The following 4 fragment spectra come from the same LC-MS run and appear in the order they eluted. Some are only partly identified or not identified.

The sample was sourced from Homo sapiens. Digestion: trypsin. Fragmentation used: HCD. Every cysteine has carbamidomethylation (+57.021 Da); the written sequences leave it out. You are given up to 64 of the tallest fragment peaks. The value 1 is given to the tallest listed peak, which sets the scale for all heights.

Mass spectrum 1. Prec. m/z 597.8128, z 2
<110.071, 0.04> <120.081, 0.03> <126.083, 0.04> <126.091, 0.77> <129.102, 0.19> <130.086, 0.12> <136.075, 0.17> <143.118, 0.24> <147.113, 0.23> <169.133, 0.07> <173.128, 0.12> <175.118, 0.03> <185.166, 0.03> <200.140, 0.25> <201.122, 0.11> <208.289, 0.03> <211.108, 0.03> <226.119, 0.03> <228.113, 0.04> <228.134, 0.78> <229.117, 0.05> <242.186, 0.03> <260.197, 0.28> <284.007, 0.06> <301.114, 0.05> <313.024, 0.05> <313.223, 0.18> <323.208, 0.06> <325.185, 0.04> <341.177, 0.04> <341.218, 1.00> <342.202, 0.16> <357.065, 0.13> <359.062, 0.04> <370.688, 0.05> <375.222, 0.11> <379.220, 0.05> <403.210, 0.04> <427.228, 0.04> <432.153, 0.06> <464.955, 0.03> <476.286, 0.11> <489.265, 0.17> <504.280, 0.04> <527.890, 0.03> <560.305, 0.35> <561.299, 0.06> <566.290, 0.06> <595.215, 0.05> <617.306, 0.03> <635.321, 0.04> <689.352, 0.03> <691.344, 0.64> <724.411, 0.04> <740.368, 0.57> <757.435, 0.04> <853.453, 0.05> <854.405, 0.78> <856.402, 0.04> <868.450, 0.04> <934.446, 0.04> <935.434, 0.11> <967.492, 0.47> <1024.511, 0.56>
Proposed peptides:
1. (+42.01)-KGLYMANDLK - 95%
Protein match: Glutathione S-transferase kappa 1 (GSTK1, Q9Y2Q3) | Residues whose order the peaks leave open: none
Peak labels: y1-H2O 129.102, y1-NH3 130.086, immonium Y 136.075, a1 143.118, y1 147.113, a2 200.140, internal-DL-CO 201.122, b2-NH3 211.108, b2 228.134, internal-DL 229.117, y2-H2O 242.186, y2 260.197, internal-AND 301.114, a3 313.223, b3-H2O 323.208, b3 341.218, y3 375.222, internal-MAND 432.153, a4 476.286, y4 489.265, b4 504.280, y5 560.305, b5-H2O 617.306, b5 635.321, y6 691.344, y7 854.405, b8 935.434, y8 967.492, y9 1024.511

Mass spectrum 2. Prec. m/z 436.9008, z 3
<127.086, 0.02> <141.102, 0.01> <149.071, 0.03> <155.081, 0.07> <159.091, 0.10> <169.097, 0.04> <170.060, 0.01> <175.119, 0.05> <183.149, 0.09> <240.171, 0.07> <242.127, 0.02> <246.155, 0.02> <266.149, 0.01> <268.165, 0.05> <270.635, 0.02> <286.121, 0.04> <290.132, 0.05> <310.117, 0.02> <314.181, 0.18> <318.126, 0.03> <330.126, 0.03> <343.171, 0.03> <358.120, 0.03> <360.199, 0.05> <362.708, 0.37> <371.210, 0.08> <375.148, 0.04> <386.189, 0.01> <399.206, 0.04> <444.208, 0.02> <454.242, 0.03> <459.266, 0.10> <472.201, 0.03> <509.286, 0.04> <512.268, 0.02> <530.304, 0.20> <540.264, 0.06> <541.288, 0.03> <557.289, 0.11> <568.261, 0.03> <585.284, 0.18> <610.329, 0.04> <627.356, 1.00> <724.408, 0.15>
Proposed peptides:
1. WMGPIPPAVNAR - 99%
Protein match: Glutathione S-transferase kappa 1 (GSTK1, Q9Y2Q3) | Residues whose order the peaks leave open: W1-M2
Peak labels: internal-GP-CO 127.086, internal-PA-CO 141.102, internal-GP 155.081, immonium W 159.091, internal-PA 169.097, y1 175.119, y2 246.155, internal-PPA 266.149, internal-GPI 268.165, internal-MGP 286.121, a2 290.132, y6++ 314.181, b2 318.126, y3-NH3 343.171, y3 360.199, y7++ 362.708, b3 375.148, internal-MGPI 399.206, a4 444.208, y4 459.266, b4 472.201, y5 530.304, a5 557.289, b5 585.284, y6-NH3 610.329, y6 627.356, y7 724.408

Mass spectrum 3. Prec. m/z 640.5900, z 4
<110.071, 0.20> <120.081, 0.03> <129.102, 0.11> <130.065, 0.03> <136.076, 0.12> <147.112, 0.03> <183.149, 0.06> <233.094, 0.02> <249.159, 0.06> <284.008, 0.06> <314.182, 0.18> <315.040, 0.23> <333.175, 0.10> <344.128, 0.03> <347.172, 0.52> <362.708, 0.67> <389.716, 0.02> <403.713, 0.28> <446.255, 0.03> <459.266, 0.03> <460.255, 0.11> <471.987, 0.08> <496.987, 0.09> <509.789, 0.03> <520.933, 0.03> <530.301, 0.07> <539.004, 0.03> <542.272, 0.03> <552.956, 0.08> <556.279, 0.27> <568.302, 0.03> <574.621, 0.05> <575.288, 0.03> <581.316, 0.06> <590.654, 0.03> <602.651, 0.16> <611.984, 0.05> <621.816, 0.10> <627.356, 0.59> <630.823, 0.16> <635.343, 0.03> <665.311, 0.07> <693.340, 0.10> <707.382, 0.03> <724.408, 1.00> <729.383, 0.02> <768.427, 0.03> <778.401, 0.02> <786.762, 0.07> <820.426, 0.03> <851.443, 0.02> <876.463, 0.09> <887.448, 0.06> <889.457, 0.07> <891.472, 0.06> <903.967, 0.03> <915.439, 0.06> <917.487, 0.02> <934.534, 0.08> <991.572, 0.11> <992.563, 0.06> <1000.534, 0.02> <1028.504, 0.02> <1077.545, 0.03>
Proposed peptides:
1. MELLAHLLGEKWM(+15.99)GPIPPAVNAR - 55%
2. M(+15.99)ELLAHLLGEKWMGPIPPAVNAR - 35%
The doubt is over which residue is modified.
Protein match: Glutathione S-transferase kappa 1 (GSTK1, Q9Y2Q3)
Peak labels (best match): immonium H 110.071, a2 233.094, y6++ 314.182, y7++ 362.708, y4 459.266, y5 530.301, y6 627.356, y7-NH3 707.382, y7 724.408, y16++ 876.463, y10 991.572

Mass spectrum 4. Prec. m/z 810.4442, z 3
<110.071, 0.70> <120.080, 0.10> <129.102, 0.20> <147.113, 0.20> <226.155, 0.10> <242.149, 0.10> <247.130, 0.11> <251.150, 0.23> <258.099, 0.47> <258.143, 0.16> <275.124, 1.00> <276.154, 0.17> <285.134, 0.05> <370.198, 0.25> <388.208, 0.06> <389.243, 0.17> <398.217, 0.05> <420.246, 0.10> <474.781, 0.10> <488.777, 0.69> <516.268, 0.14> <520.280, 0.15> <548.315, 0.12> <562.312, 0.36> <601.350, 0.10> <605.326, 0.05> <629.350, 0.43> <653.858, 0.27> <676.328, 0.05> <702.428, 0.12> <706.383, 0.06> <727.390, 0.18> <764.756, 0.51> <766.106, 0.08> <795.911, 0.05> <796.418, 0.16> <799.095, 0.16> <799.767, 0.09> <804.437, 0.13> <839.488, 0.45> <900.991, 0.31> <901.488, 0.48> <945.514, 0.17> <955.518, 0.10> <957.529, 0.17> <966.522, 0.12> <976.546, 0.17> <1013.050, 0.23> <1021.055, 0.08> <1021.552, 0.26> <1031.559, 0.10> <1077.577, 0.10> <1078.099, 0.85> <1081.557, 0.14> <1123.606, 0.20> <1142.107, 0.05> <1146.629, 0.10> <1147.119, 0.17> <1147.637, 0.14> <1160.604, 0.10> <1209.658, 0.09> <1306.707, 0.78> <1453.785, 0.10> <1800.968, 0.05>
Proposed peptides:
1. HHLQIPIHFPKDFLSVMLEK - 99%
Protein match: Glutathione S-transferase kappa 1 (GSTK1, Q9Y2Q3) | Residues whose order the peaks leave open: P6-I7, F13-L14, S15-V16
Peak labels: immonium H 110.071, immonium F 120.080, y1-H2O 129.102, y1 147.113, internal-PK 226.155, internal-LQ 242.149, a2 247.130, internal-HL 251.150, y2-H2O 258.143, b2 275.124, y2 276.154, internal-HF 285.134, b3-H2O 370.198, b3 388.208, y3 389.243, internal-IHF 398.217, b7++ 420.246, b8++ 488.777, b4 516.268, y4 520.280, b9++ 562.312, y10++ 605.326, b5 629.350, y11++ 653.858, y6 706.383, y12++ 727.390, y19+++ 764.756, y13++ 795.911, parent-H2O+++ 804.437, b7 839.488, y15++ 900.991, y15++ isotope 901.488, b16++ 955.518, y16++ 957.529, y8 966.522, b8 976.546, y17-NH3++ 1013.050, b17++ 1021.055, y17++ 1021.552, b18++ 1077.577, y18++ 1078.099, y9 1081.557, b9 1123.606, b19++ 1142.107, y19++ 1146.629, y10 1209.658, y11 1306.707, y12 1453.785, y15 1800.968